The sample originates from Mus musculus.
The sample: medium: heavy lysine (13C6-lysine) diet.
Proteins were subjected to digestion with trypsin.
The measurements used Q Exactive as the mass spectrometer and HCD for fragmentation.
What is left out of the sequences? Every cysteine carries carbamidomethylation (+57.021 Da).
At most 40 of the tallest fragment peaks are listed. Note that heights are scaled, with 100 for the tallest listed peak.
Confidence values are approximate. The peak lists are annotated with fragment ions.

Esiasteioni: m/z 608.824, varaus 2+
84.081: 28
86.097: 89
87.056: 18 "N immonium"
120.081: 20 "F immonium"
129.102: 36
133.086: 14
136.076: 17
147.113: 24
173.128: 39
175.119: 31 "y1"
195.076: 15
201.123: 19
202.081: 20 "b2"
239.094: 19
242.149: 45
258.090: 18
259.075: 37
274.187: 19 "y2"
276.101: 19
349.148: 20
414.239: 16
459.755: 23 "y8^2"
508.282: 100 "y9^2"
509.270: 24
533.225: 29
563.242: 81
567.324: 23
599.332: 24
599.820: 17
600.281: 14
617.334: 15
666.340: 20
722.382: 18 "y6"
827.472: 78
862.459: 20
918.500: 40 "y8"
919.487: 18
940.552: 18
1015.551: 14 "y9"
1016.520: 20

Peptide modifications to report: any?
No, there is none to report.

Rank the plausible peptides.
SNPPVAFTEVR
Assignment confidence: 98%

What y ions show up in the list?
y1, y2, y6, y8 and y9.